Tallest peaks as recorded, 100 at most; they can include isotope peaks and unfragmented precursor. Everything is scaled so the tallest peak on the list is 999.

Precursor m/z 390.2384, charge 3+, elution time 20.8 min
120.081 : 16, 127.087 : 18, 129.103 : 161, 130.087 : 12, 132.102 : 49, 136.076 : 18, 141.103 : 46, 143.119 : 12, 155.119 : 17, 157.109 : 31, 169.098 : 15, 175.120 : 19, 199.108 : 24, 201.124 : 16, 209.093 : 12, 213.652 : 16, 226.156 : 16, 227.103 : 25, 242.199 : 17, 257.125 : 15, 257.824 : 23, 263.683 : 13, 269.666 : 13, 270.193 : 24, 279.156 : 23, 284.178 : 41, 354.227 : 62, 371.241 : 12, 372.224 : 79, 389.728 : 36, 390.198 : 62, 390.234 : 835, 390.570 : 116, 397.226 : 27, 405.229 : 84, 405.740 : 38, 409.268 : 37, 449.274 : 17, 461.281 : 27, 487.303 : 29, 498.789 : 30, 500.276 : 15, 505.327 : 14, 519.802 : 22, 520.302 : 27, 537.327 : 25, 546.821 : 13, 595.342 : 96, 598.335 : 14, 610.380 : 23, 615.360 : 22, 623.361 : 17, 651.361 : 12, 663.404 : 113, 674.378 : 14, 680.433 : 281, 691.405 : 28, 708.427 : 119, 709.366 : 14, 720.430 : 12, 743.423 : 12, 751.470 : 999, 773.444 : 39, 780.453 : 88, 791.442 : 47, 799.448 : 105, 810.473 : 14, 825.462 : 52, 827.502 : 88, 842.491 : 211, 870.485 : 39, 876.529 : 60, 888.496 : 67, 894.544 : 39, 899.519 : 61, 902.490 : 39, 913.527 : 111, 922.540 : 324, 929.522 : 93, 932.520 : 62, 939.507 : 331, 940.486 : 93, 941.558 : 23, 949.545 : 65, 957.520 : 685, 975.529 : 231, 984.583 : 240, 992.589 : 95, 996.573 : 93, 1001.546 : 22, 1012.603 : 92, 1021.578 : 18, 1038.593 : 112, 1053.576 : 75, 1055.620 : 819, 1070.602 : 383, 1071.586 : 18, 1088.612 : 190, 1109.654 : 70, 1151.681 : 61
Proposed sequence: none found
Observed mass: 1167.693 Da

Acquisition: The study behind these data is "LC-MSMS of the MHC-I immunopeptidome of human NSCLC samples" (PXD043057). The sample was taken from Homo sapiens. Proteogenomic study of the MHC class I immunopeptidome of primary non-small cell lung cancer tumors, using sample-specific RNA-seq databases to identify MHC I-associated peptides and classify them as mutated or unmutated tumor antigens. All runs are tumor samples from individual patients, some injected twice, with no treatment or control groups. Recorded for this sample: material: lung tumor tissue; clinical group: non-small cell lung carcinoma; extract: MHC class I immunoprecipitation (W6/32), eluted peptides. Enzyme: none (no digestion step). Run on orbitrap.